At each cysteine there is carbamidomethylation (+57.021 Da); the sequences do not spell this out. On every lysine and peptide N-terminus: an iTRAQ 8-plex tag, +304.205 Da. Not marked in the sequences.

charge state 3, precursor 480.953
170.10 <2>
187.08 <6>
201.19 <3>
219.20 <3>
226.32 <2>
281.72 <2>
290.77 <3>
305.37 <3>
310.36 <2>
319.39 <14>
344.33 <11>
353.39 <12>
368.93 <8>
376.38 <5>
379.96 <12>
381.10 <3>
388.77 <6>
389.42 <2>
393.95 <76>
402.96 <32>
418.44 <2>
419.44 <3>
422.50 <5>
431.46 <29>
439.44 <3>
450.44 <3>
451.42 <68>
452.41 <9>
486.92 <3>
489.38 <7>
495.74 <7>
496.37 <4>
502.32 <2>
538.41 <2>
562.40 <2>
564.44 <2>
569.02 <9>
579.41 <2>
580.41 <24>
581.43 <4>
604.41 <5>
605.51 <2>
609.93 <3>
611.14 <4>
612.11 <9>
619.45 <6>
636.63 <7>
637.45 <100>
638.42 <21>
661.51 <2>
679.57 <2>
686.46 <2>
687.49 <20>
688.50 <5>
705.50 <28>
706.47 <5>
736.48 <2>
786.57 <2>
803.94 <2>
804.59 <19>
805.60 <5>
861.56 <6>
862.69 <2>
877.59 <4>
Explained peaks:
- 637.45: y3
- 393.95: b5-18^2
- 451.42: y1
- 402.96: b5^2
- 431.46: b6^2
- 705.50: b4
- 580.41: y2
- 638.42: y3 iso1
- 687.49: b4-18
- 804.59: b5
- 319.39: y3^2
- 353.39: b4^2
- 344.33: b4-18^2
- 452.41: y1 iso1
- 368.93: y4^2
- 489.38: b2
- 619.45: y3-18
- 861.56: b6
- 805.60: b5 iso1
- 706.47: b4 iso1
- 376.38: b1
- 604.41: b3
- 688.50: b4-18 iso1
- 581.43: y2 iso1
- 290.77: y2^2
- 419.44: y5^2
- 562.40: y2-18
- 786.57: b5-18
- 736.48: y4
- 605.51: b3 iso1
- 862.69: b6 iso1
Assignment: ALDTVGEK, probability 99%
Share of listed intensity explained: 81%
Bonds covered: 7 of 7
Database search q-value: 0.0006
From protein: Protein UXT (Uxt, Q63ZY7)
Residues: 9-16
Observed mass: 1439.837 Da
Order taken from the database: none

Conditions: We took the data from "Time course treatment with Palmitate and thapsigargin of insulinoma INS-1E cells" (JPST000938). Derived from Rattus rattus. Sample conditions: material: INS-1E insulinoma cells; strain: INS-1E. enzyme=trypsin. The peptide ions were fragmented by CID; the mass spectrometer was LTQ Orbitrap Velos. Fragments were measured at unit resolution, so match them within 0.5 m/z.